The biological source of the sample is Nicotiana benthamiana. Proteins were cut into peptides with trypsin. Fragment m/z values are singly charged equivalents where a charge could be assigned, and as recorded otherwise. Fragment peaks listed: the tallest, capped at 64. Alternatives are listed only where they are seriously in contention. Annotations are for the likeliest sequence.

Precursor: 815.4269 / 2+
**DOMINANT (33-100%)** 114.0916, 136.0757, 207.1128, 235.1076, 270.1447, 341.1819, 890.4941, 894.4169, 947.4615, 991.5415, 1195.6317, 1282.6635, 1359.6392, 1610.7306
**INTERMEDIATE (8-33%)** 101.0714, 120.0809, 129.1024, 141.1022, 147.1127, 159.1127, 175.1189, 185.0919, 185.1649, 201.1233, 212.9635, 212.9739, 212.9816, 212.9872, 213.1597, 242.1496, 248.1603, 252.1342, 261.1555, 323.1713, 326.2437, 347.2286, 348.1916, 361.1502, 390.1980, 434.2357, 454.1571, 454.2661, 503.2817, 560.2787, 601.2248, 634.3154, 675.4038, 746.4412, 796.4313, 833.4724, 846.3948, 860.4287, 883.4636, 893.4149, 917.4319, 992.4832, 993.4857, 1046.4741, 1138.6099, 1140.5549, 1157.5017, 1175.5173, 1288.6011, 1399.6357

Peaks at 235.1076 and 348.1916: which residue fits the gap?
With a residue mass of 113.0841, leucine or isoleucine (L/I) matches the gap of 113.0840.

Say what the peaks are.
120.08 → imm F
129.10 → y1-18
136.08 → imm Y
147.11 → y1
207.11 → a2
235.11 → b2
248.16 → y2
347.23 → y3
348.19 → b3
675.40 → y7
746.44 → y8
833.47 → y9
890.49 → y10
991.54 → y11
1138.61 → y12
1195.63 → y13
1282.66 → y14

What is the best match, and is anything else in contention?
1. AYISGFTGSAGTAVVTK - 0.99

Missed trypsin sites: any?
It has none.

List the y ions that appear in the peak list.
y1, y2, y3, y7, y8, y9, y10, y11, y12, y13 and y14.

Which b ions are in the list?
b2 and b3.

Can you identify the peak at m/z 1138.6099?
What appears at m/z 1138.6099 is y12, namely the last 12 residues (FTGSAGTAVVTK), charge 1+.